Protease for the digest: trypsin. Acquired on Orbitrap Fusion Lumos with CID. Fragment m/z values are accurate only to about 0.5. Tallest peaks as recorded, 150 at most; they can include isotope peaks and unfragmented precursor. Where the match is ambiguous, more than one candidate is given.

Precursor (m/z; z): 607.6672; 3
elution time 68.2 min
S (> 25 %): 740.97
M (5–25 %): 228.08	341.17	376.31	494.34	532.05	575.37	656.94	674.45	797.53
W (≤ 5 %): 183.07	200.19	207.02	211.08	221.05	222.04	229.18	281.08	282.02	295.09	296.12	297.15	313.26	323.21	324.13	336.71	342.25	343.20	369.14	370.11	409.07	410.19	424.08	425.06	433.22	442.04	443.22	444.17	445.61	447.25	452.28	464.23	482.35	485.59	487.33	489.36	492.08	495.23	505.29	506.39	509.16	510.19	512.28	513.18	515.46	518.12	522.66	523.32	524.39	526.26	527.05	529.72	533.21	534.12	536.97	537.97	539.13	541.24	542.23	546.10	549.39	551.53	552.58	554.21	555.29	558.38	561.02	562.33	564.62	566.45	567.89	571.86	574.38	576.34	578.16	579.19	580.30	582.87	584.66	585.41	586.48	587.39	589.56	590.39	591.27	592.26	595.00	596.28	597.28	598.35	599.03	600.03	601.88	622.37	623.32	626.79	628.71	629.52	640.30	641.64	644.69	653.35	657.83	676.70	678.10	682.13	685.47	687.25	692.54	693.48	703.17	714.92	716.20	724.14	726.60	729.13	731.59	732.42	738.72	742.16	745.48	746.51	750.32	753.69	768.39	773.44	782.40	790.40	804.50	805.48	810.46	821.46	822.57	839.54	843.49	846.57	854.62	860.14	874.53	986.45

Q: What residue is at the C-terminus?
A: It is lysine (K).

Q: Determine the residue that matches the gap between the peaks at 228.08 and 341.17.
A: Gap of 113.09 observed, consistent with residue mass 113.08 for leucine or isoleucine (L/I).

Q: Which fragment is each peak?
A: 376.31 is y(1); 596.28 is y(3); 551.53 is y(8)^2; 656.94 is y(10)^2; 692.54 is y(11)^2; 740.97 is y(12)^2; 797.53 is y(13)^2; 532.05 is y(13)^3; 228.08 is b(2); 341.17 is b(3); 494.34 is y(12)^3 or y(7)-17^2; 597.28 is y(3) isotope

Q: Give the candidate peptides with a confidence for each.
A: INLPAPNPDHVGGYK[+229.1629]
Conf.: firm
Could also be: n/a

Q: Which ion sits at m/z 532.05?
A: m/z 532.05 is assigned as y(13)^3, that is, the last 13 residues (LPAPNPDHVGGYK), charge 3+.

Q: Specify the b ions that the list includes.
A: b2 and b3.

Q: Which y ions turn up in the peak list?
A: y1, y3, y8, y10, y11, y12 and y13.

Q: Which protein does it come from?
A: Electrogenic aspartate/glutamate antiporter SLC25A13, mitochondrial (SLC25A13, Q9UJS0), residues 627 to 641.